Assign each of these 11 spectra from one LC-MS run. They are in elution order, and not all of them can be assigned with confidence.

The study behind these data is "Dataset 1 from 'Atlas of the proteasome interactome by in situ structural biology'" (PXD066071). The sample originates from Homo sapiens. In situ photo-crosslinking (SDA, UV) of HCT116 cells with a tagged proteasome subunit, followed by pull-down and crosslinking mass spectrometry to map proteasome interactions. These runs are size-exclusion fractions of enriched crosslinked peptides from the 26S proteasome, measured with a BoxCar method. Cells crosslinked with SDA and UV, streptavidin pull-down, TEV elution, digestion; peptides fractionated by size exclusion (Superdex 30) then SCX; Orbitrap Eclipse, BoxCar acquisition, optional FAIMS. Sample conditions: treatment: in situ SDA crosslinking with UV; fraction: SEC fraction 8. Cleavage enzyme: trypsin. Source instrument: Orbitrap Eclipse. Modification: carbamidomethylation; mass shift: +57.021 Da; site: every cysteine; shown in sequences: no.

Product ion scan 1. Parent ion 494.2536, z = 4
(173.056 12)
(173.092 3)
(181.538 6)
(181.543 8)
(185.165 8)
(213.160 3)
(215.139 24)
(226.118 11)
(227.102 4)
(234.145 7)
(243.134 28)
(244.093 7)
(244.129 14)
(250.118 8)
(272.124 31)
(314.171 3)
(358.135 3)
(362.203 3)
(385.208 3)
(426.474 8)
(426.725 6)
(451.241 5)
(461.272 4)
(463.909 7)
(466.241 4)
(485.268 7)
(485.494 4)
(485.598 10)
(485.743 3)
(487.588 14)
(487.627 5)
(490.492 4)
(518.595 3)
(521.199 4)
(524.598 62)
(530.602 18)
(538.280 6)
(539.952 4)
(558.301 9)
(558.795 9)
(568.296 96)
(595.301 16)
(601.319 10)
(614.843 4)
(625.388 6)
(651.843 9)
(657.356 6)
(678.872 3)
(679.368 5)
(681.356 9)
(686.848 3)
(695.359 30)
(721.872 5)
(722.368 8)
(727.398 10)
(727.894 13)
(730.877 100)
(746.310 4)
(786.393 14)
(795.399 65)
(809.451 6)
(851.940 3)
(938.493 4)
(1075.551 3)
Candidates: {"DGVIEASINHEKGYVQSK": "99%"}
Source protein: 26S proteasome non-ATPase regulatory subunit 3 (PSMD3, O43242)
Matched peaks: b2 (173.056); y3-NH3 2+ (173.092); VI-CO internal (185.165); VI internal (213.160); IE-CO internal (215.139); y2 (234.145); IE internal (243.134); a3 (244.129); b3 (272.124); IEA internal (314.171); y3 (362.203); b4 (385.208); y15 4+ (426.474); y15 4+ isotope (426.725); y16 4+ (451.241); y4 (461.272); y12 3+ (463.909); y13 3+ (487.588); y14 3+ (530.602); y9 2+ (538.280); y15 3+ (568.296); y10 2+ (595.301); y16 3+ (601.319); y11 2+ (651.843); y6 (681.356); y12-NH3 2+ (686.848); y12 2+ (695.359); y13-H2O 2+ (721.872); y13-NH3 2+ (722.368); y13 2+ (730.877); y14-H2O 2+ (786.393); y14 2+ (795.399); y7 (809.451); y15 2+ (851.940); y8 (938.493); y9 (1075.551)

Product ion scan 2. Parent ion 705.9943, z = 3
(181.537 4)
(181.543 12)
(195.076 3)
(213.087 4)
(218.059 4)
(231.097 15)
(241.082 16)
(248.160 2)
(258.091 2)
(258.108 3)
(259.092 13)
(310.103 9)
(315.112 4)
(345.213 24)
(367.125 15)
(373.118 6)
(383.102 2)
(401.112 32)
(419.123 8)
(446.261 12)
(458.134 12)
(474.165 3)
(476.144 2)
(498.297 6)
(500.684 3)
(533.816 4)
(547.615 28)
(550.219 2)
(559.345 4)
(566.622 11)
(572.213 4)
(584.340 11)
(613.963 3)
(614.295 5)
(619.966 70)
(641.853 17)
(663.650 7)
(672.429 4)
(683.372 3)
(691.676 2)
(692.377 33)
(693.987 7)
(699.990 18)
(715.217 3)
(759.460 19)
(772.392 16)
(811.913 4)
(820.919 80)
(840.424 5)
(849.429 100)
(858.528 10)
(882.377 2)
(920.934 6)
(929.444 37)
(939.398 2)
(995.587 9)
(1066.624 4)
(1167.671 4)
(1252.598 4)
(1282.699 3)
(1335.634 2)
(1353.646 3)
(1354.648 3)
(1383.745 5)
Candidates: {"EECGPCTDTAHVSLITPTK": "99%"}
Source protein: AN1-type zinc finger protein 3 (ZFAND3, Q9H8U3)
Matched peaks: CG internal (218.059); a2 (231.097); b2-H2O (241.082); y2 (248.160); PC internal (258.091); b2 (259.092); CGP internal (315.112); y3 (345.213); b3-H2O (401.112); b3 (419.123); y4 (446.261); b4-H2O (458.134); PCTD internal (474.165); b4 (476.144); y9 2+ (498.297); y10 2+ (533.816); y5 (559.345); y16 3+ (566.622); y11 2+ (584.340); y17 3+ (619.966); y12 2+ (641.853); y6 (672.429); y13-H2O 2+ (683.372); y13 2+ (692.377); precursor-H2O 3+ (699.990); b6-H2O (715.217); y7 (759.460); y14 2+ (772.392); y15-H2O 2+ (811.913); y15 2+ (820.919); y16-H2O 2+ (840.424); y16 2+ (849.429); y8 (858.528); y17-NH3 2+ (920.934); y17 2+ (929.444); y9 (995.587); y10 (1066.624); y11 (1167.671); y12 (1282.699); y13 (1383.745)

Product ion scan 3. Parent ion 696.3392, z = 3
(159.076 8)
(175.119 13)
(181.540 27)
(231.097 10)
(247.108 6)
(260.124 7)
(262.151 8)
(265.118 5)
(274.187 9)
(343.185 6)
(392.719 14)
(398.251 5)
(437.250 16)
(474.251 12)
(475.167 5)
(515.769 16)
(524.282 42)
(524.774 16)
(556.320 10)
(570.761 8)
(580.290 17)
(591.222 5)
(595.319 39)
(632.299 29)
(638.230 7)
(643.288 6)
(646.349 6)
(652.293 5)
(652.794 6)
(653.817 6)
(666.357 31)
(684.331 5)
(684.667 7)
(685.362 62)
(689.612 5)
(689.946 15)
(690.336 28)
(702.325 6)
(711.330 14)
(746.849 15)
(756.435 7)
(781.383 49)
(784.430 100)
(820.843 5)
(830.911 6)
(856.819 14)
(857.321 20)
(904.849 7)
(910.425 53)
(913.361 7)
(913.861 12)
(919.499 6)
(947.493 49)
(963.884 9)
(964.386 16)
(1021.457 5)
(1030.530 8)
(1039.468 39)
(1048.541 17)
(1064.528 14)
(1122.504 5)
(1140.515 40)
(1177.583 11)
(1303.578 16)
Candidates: {"RGAISAEVYTEEDAASYVR": "99%"}
Source protein: cAMP-dependent protein kinase type I-alpha regulatory subunit (PRKAR1A, P10644)
Matched peaks: SA internal (159.076); y1 (175.119); TE internal (231.097); YT-H2O internal (247.108); YT internal (265.118); y2 (274.187); b7 2+ (343.185); b8 2+ (392.719); b4 (398.251); y3 (437.250); b9 2+ (474.251); TEED internal (475.167); b10-H2O 2+ (515.769); y4 (524.282); b10 2+ (524.774); b6 (556.320); y10 2+ (570.761); b11-H2O 2+ (580.290); y5 (595.319); y11-H2O 2+ (643.288); y11 2+ (652.293); y11 2+ isotope (652.794); b12 2+ (653.817); y6 (666.357); b7 (685.362); precursor-H2O 3+ (690.336); b13-H2O 2+ (702.325); b13 2+ (711.330); b14 2+ (746.849); a8 (756.435); y7 (781.383); b8 (784.430); y8 (910.425); a9 (919.499); b9 (947.493); y9-H2O (1021.457); b10-H2O (1030.530); y9 (1039.468); b10 (1048.541); y10-H2O (1122.504); y10 (1140.515); b11 (1177.583); y11 (1303.578)

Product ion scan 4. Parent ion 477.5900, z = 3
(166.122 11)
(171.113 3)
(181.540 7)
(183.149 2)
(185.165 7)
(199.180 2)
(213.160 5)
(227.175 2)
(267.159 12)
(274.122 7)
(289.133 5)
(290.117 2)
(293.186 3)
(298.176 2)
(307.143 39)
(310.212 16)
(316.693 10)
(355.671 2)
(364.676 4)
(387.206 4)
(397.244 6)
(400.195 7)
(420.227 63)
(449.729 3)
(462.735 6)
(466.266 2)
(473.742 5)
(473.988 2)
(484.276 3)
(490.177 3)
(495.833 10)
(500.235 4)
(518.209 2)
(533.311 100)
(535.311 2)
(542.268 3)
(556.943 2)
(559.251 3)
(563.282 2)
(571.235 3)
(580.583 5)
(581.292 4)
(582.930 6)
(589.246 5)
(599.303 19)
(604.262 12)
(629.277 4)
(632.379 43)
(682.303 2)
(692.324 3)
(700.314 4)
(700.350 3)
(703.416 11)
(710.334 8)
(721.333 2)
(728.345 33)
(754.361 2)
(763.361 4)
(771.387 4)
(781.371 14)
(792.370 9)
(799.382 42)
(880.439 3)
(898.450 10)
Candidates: {"EELQVIADLCIK": "55%", "EELQVIADLICK": "30%"}
Matched peaks (top candidate): y4 2+ (267.159); LCI internal (387.206); y3 (420.227); y8 2+ (466.266); b4 (500.235); y4 (533.311); b5-H2O (581.292); b5 (599.303); b8-H2O (880.439); b8 (898.450)

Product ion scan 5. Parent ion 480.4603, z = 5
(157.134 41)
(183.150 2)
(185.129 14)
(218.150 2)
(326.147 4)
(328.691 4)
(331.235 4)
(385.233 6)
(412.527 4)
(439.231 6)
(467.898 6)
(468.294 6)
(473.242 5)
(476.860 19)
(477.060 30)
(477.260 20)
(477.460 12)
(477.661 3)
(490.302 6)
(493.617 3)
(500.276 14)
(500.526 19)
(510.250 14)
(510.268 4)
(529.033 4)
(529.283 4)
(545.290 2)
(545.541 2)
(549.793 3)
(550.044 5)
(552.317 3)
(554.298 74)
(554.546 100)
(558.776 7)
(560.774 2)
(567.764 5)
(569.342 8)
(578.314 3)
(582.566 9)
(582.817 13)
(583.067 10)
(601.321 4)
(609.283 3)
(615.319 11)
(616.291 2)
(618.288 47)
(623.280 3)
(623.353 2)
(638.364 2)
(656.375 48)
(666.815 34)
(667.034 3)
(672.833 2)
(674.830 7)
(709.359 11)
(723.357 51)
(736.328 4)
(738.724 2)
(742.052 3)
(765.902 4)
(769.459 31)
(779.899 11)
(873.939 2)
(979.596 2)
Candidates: {"ALTDYRAELRDDPIISTHLAK": "90%"}
Source protein: 26S proteasome non-ATPase regulatory subunit 11 (PSMD11, O00231)
Matched peaks: a2 (157.134); b2 (185.129); y2 (218.150); STH internal (326.147); y6 2+ (328.691); y3 (331.235); y7 2+ (385.233); ISTH internal (439.231); y4 (468.294); precursor-H2O 5+ (476.860); precursor-NH3 5+ (477.060); precursor-NH3 5+ isotope (477.260); precursor-NH3 5+ 2nd isotope (477.460); precursor-NH3 5+ 3rd isotope (477.661); y9 2+ (490.302); y13 3+ (493.617); y5-NH3 (552.317); y5 (569.342); y6-H2O (638.364); y6 (656.375); y19 3+ (738.724); y7 (769.459); y9 (979.596)

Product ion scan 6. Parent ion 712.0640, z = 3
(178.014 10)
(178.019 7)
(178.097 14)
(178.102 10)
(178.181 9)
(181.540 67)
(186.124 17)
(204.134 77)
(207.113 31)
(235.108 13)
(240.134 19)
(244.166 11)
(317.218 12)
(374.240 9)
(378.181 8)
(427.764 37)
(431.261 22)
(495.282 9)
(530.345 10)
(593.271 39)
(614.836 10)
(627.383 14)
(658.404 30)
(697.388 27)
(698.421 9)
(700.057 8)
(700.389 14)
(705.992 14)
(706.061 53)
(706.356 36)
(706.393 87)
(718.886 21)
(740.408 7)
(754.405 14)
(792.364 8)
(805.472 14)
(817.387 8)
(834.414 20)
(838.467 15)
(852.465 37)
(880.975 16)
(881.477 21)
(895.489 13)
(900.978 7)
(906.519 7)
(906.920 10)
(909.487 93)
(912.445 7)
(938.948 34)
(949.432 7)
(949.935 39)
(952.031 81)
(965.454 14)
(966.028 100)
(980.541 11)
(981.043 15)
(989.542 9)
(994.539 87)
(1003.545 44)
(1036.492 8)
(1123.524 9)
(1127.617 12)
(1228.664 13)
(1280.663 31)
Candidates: {"RLFLQFTTGTDRAPVGGLGK": "99%"}
Source protein: Ubiquitin-protein ligase E3A (UBE3A, Q05086)
Matched peaks: y2-H2O (186.124); y2 (204.134); y3 (317.218); y4 (374.240); y9 2+ (427.764); y5 (431.261); b8-H2O 2+ (495.282); b4 (530.345); y13 2+ (614.836); y7 (627.383); b5 (658.404); y8 (698.421); precursor-H2O 3+ (706.061); precursor-NH3 3+ (706.393); b12 2+ (718.886); b13 2+ (754.405); b6 (805.472); b15 2+ (852.465); b16 2+ (880.975); b16 2+ isotope (881.477); b17-NH3 2+ (900.978); b7 (906.519); b17 2+ (909.487); b18 2+ (966.028); y19-H2O 2+ (980.541); y19-H2O 2+ isotope (981.043); y19 2+ (989.542); b19 2+ (994.539); y12 (1127.617); y13 (1228.664); b11 (1280.663)

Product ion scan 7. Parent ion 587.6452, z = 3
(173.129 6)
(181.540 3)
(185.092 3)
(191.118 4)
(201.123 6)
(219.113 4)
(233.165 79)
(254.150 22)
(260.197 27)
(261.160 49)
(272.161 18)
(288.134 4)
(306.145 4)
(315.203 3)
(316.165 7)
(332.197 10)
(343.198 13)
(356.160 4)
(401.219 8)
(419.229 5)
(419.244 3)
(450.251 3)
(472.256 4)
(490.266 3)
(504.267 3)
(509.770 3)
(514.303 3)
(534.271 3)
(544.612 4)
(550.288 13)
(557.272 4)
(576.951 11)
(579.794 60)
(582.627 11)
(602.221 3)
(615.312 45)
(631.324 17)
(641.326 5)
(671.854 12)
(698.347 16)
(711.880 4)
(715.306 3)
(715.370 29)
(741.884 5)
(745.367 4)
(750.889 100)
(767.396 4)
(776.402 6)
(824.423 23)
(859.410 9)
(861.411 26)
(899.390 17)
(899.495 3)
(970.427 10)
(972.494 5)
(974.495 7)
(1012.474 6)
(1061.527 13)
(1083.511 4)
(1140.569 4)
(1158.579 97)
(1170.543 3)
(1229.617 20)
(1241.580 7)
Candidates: {"IFASIAPSIYGHEDIK": "99%"}
Source protein: DNA replication licensing factor MCM2 (MCM2, P49736)
Matched peaks: SI-CO internal (173.129); PS internal (185.092); FA-CO internal (191.118); SI internal (201.123); FA internal (219.113); a2 (233.165); ASI-H2O internal (254.150); y2 (260.197); b2 (261.160); ASI internal (272.161); FAS-H2O internal (288.134); FAS internal (306.145); b3 (332.197); ASIA internal (343.198); b4-H2O (401.219); b4 (419.229); y4 (504.267); b5-H2O (514.303); y10 2+ (579.794); y11 2+ (615.312); y5 (641.326); y12 2+ (671.854); y6 (698.347); y13 2+ (715.370); y14-H2O 2+ (741.884); y14 2+ (750.889); y15 2+ (824.423); y7 (861.411); y8 (974.495); y9 (1061.527); y10-H2O (1140.569); y10 (1158.579); y11 (1229.617)
Probable second peptide in the scan: NPEISHLLNNPDIMR [z=3] - y3 (419.244); y4 (534.271); y5 (631.324); y6 (745.367); y7 (859.410); y8 (972.494)

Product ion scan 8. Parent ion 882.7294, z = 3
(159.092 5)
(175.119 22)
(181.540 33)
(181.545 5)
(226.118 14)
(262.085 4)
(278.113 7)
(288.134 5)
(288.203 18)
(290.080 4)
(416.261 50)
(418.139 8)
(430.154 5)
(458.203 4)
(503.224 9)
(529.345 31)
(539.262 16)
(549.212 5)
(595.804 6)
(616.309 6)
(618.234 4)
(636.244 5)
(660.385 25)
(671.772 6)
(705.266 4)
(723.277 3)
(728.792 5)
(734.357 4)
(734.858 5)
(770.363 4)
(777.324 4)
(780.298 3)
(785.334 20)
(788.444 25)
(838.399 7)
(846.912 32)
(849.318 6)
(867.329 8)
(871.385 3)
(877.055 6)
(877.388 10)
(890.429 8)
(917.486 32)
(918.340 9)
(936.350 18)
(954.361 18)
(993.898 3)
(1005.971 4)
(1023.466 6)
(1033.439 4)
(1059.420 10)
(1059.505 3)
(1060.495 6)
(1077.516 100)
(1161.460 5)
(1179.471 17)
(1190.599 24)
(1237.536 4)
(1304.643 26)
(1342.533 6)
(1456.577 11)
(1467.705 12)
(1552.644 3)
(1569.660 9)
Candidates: {"WTCTSSGSSPQYNICEQMIQIR": "99%"}
Source protein: Cytoplasmic FMR1-interacting protein 1 (CYFIP1, Q7L576)
Matched peaks: imm W (159.092); y1 (175.119); PQ internal (226.118); TC internal (262.085); YN internal (278.113); b2 (288.134); y2 (288.203); CE internal (290.080); y3 (416.261); CEQ internal (418.139); b3-H2O (430.154); PQYN internal (503.224); y4 (529.345); y8 2+ (539.262); b4 (549.212); y9 2+ (595.804); PQYNI internal (616.309); b5-H2O (618.234); b5 (636.244); y5 (660.385); b6-H2O (705.266); b6 (723.277); y11 2+ (734.357); y11 2+ isotope (734.858); b7 (780.298); y6 (788.444); y13-NH3 2+ (838.399); y13 2+ (846.912); b8-H2O (849.318); b8 (867.329); precursor-NH3 3+ (877.055); precursor-NH3 3+ isotope (877.388); y14 2+ (890.429); y7 (917.486); b9-H2O (936.350); b9 (954.361); y17 2+ (1005.971); y8-H2O (1059.505); y8-NH3 (1060.495); y8 (1077.516); b11-H2O (1161.460); b11 (1179.471); y9 (1190.599); y10 (1304.643); b12 (1342.533); b13 (1456.577); y11 (1467.705); b14-NH3 (1552.644); b14 (1569.660)

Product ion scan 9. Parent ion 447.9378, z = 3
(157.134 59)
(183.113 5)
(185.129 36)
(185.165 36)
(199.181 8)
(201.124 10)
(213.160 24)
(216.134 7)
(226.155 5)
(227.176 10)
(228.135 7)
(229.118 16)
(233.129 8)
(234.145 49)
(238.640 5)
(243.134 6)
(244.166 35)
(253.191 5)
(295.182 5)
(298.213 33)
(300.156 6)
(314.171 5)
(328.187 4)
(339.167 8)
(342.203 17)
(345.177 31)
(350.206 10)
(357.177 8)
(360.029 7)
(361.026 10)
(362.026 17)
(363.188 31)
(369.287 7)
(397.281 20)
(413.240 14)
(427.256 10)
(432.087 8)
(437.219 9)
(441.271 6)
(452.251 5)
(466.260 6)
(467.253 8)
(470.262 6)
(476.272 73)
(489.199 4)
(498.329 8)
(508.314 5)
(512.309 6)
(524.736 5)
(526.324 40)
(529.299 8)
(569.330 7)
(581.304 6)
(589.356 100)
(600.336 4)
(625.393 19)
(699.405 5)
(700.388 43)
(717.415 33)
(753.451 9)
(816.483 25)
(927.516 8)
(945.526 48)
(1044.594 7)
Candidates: {"ALLVEVQLLESK": "99%"}
Source protein: 26S proteasome non-ATPase regulatory subunit 11 (PSMD11, O00231)
Matched peaks: a2 (157.134); b2 (185.129); LV-CO internal (185.165); LL-CO internal (199.181); VE-CO internal (201.124); LV internal (213.160); y2-H2O (216.134); LL internal (227.176); VQ internal (228.135); VE internal (229.118); y2 (234.145); y4 2+ (238.640); LE internal (243.134); y5 2+ (295.182); b3 (298.213); VEV internal (328.187); EVQ-H2O internal (339.167); LVE internal (342.203); y3-H2O (345.177); y6-H2O 2+ (350.206); EVQ internal (357.177); y3 (363.188); a4 (369.287); b4 (397.281); LVEV internal (441.271); EVQL internal (470.262); y4 (476.272); a5 (498.329); b5-H2O (508.314); b5 (526.324); y5 (589.356); b6 (625.393); y6-H2O (699.405); y6-NH3 (700.388); y6 (717.415); b7 (753.451); y7 (816.483); y8-H2O (927.516); y8 (945.526); y9 (1044.594)

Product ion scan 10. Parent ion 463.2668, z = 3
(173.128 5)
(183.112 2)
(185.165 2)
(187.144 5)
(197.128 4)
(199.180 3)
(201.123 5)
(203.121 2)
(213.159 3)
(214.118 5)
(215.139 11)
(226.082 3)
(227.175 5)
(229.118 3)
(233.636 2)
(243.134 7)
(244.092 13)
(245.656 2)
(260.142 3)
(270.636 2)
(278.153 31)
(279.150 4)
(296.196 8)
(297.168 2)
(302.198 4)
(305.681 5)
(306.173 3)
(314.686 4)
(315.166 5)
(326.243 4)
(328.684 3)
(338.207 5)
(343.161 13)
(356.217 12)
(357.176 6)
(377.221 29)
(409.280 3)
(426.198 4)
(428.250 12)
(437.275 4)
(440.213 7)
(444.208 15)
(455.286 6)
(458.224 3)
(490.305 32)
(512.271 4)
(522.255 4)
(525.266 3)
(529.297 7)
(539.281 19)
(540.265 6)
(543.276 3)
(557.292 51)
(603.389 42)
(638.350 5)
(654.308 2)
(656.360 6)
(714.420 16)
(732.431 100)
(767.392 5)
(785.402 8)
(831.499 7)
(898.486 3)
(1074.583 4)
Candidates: {"ITVNEVELLVMK": "99%"}
Source protein: 26S proteasome non-ATPase regulatory subunit 13 (PSMD13, Q9UNM6)
Matched peaks: TV-CO internal (173.128); TV-H2O internal (183.112); LV-CO internal (185.165); a2 (187.144); b2-H2O (197.128); LL-CO internal (199.180); TV internal (201.123); LV internal (213.159); VN internal (214.118); b2 (215.139); NE-H2O internal (226.082); LL internal (227.175); EV internal (229.118); EL internal (243.134); NE internal (244.092); y4 2+ (245.656); y2-H2O (260.142); y2 (278.153); b3-H2O (296.196); y5 2+ (302.198); TVN internal (315.166); LLV internal (326.243); ELL-H2O internal (338.207); VNE internal (343.161); ELL internal (356.217); y3 (377.221); b4 (428.250); TVNE internal (444.208); VELL internal (455.286); y4 (490.305); a5 (529.297); b5-H2O (539.281); b5-NH3 (540.265); b5 (557.292); y5 (603.389); b6-H2O (638.350); b6 (656.360); y6-H2O (714.420); y6 (732.431); b7-H2O (767.392); b7 (785.402); y7 (831.499); b8 (898.486); y9 (1074.583)

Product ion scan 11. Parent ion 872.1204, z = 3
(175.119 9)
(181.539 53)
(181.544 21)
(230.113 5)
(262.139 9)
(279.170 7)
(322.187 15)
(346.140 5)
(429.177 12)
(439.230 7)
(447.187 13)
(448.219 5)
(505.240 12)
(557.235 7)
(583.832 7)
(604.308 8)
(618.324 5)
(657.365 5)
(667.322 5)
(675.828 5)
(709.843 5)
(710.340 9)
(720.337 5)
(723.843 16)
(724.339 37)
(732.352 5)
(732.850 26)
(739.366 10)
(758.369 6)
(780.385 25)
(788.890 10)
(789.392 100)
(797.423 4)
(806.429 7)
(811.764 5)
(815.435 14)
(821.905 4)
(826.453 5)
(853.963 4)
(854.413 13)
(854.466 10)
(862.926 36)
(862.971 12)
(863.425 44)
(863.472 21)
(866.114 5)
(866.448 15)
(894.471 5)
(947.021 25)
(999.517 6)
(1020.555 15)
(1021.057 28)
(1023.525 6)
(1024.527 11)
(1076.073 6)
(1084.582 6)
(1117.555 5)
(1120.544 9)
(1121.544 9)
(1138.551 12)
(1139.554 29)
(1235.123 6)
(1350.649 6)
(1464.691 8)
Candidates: {"(-17.03)-QAYTQFGGKRPFGVSLLYIGWDK": "90%"}
Source protein: Proteasome subunit alpha type-4 (PSMA4, P25789)
Matched peaks: y2 (262.139); b3 (346.140); b4-H2O (429.177); y7-NH3 2+ (439.230); b4 (447.187); y3 (448.219); y4 (505.240); b5-H2O (557.235); y5 (618.324); precursor-H2O 3+ (866.114); precursor-NH3 3+ (866.448); y7 (894.471); y17 2+ (947.021); y18 2+ (1020.555); y18 2+ isotope (1021.057); y19-NH3 2+ (1076.073); y19 2+ (1084.582); b10 (1120.544); b10 isotope (1121.544)